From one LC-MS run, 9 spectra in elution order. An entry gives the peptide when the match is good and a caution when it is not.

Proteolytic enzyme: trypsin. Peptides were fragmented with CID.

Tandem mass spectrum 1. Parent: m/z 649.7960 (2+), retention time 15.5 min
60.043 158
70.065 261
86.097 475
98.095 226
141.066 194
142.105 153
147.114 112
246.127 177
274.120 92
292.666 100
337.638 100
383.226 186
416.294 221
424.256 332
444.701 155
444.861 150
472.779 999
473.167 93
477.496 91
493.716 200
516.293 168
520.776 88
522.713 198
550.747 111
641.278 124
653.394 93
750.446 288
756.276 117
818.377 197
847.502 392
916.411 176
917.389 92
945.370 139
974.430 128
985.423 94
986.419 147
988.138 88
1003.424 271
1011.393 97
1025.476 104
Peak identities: -
Peptide call: unassigned

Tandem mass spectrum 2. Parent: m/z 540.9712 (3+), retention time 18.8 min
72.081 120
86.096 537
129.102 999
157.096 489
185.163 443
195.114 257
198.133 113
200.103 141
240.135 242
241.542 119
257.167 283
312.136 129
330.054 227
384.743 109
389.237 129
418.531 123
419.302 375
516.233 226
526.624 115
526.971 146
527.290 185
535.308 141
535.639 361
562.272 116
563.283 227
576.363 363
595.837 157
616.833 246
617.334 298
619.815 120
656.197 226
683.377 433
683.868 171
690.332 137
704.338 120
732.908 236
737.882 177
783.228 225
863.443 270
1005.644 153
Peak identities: -
Peptide call: none found

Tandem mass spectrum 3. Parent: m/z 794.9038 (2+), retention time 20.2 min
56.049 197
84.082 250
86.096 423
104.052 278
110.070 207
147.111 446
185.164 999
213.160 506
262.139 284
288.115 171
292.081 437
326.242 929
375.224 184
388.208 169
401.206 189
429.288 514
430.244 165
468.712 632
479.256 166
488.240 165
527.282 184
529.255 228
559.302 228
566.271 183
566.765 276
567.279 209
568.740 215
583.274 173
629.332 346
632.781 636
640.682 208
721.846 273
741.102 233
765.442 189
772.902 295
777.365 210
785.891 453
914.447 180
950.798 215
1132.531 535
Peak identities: y1 147.111, y2 262.139, y3 375.224, y5 583.274, y8^2 468.712, y10 1132.531, y10^2 566.765, b2 213.160, b3 326.242, b13^2 721.846, a2 185.164, prec-18^2 785.891, imm(K-17) 84.082, imm(L/I) 86.096, imm(M) 104.052, imm(H) 110.070
Peptide call: IVLMPVHTDADIDK plus a sodium ion in place of a proton (+21.982 Da), site not determined
ID confidence: 90%
Competing matches: n/a

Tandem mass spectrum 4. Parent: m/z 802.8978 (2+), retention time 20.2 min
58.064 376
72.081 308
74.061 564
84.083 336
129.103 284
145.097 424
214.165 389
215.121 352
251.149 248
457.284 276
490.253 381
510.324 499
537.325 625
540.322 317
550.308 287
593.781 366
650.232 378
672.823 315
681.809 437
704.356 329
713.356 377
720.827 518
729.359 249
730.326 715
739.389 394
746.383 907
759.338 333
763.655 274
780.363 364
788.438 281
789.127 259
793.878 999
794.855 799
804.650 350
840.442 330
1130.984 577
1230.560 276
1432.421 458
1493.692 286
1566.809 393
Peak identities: -
Peptide call: unidentified

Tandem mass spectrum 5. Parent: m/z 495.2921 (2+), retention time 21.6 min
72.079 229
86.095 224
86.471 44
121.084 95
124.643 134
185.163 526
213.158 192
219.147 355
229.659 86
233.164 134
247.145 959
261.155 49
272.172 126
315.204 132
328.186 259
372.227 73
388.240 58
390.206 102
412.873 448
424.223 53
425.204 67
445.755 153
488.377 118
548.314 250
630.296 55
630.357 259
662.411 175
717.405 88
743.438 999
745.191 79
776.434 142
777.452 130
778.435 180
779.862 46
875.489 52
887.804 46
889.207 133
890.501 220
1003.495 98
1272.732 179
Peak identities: y2 272.172, y4 548.314, y6 776.434, y7 875.489, b2 213.158, b3 328.186, b6 717.405, a2 185.163, imm(V) 72.079, imm(L/I) 86.095
Peptide call: LVDLYLPR with an M+1 precursor
ID confidence: 90%
Competing matches: n/a
Molecular formula: C47H77N11O12 | Protein: Serpin domain-containing protein (LOC100051371, F6UWA6)

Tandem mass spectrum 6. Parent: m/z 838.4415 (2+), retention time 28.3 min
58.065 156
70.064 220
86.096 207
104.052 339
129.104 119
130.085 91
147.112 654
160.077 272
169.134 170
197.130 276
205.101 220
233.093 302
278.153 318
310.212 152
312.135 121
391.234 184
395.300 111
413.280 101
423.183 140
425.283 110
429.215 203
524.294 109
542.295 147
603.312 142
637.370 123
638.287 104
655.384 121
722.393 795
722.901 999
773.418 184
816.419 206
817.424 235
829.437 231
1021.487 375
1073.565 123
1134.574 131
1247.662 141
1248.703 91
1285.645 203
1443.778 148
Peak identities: -
Peptide call: no confident match

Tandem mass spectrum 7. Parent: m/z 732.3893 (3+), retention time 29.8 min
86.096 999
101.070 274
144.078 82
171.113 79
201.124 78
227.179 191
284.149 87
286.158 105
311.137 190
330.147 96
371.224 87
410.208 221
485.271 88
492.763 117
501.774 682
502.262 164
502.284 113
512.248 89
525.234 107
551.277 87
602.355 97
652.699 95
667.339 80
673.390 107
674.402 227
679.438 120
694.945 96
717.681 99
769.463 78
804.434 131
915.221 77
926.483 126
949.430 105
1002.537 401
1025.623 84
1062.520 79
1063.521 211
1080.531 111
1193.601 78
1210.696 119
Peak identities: y5 602.355, y6 673.390, y7 804.434, y9 1002.537, y9^2 501.774, b2 311.137, b3 410.208, b10 1080.531, b11 1193.601, y4-18 485.271, y9-18^2 492.763, y11-18 1210.696, b9-18 949.430, b10-18 1062.520, b10-17 1063.521, internal-AV 171.113, internal-SL 201.124, internal-PTM 330.147, internal-GSLI 371.224, imm(L/I) 86.096, imm(Q) 101.070
Peptide call: YFVLN(+0.98)NAGSLIPTMAVSQLR
ID confidence: 45%
Competing matches: YFVLNN(+0.98)AGSLIPTMAVSQLR - 40%
These differ only in where the modification sits.

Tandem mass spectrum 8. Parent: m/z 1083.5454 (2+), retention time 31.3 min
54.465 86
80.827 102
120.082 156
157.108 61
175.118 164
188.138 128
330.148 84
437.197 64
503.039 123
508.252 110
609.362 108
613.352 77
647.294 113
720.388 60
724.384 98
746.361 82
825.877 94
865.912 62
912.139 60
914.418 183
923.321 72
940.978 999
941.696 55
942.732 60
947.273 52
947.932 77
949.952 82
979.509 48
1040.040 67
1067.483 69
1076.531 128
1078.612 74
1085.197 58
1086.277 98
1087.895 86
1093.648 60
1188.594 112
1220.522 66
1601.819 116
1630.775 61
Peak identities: y1 175.118, y8 979.509, b6 647.294, b7 746.361, y1-18 157.108, imm(F) 120.082
Peptide call: VADPIEVGIAAEGLQEMFVR and a sodium ion in place of a proton (+21.982 Da), position not fixed by the fragments
ID confidence: 40%
Competing matches: n/a

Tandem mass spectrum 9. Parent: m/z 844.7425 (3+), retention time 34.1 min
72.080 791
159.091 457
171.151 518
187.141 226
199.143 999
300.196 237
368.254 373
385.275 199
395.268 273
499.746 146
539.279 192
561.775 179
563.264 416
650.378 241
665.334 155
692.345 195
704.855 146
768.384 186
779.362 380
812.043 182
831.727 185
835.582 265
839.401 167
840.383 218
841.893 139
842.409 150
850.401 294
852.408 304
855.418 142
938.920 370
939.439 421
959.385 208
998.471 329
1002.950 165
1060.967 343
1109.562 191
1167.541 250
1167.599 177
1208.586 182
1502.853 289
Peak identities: y5 692.345, y6 779.362, y7 850.401, y9^2 563.264, y15^2 938.920, y16^2 1002.950, y19^2 1167.541, b2 199.143, b3 300.196, b4-18 395.268, a2 171.151, imm(V) 72.080, imm(W) 159.091
Peptide call: VVTLDQIESVWVQFASEQPYR, carrying a calcium ion in place of two protons (+37.947 Da) at an undetermined site
ID confidence: 40%
Competing matches: n/a